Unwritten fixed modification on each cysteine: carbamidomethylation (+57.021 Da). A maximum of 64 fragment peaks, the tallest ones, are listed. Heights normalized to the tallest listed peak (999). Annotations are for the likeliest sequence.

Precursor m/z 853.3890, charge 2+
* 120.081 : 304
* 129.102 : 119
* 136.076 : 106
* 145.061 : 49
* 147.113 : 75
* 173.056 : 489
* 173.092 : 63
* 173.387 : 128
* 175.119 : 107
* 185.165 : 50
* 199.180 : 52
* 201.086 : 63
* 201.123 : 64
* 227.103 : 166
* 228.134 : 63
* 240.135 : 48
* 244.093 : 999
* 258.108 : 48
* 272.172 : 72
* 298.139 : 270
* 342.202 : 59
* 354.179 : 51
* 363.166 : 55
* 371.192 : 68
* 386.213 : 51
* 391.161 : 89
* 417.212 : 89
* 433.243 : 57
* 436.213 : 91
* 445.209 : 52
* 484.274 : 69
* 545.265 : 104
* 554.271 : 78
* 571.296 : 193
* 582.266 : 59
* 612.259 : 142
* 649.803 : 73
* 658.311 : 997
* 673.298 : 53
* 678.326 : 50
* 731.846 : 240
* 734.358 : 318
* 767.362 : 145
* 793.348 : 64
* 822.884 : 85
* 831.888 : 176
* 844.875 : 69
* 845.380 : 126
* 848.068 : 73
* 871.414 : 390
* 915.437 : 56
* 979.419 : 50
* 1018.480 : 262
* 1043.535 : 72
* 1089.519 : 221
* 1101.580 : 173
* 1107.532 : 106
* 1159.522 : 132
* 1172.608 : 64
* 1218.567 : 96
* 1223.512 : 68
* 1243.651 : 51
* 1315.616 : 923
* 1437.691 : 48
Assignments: [(175.12, "y1+"), (272.17, "y2+"), (386.21, "y3+"), (571.30, "y5+"), (734.36, "y6+"), (871.41, "y7+"), (436.21, "y7++"), (1018.48, "y8+"), (1089.52, "y9+"), (545.27, "y9++"), (1218.57, "y10+"), (1315.62, "y11+"), (658.31, "y11++"), (731.85, "y12++"), (767.36, "y13++"), (173.06, "b1+"), (244.09, "b2+"), (391.16, "b3+"), (554.27, "y5-NH3+"), (649.80, "y11-NH3++"), (145.06, "a1+"), (363.17, "a3+"), (844.88, "precursor-NH3++"), (173.09, "int(EA-CO)"), (201.09, "int(EA)"), (227.10, "int(PE)"), (298.14, "int(PEA)"), (445.21, "int(AFPE)"), (582.27, "int(PEAFH)"), (120.08, "Imm-F"), (136.08, "Imm-Y"), (845.38, "precursor-NH3++ M+1")]
Matches: {"(carb)-EAFPEAFHYANNPR": "90%"}
Precursor mass error: -0.6 ppm; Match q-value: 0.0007

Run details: Conditions of this sample: organism: human gut microbiota; material: fecal microbes (stool). Peptides were produced with trypsin as the protease. Measured on Orbitrap Fusion (HCD).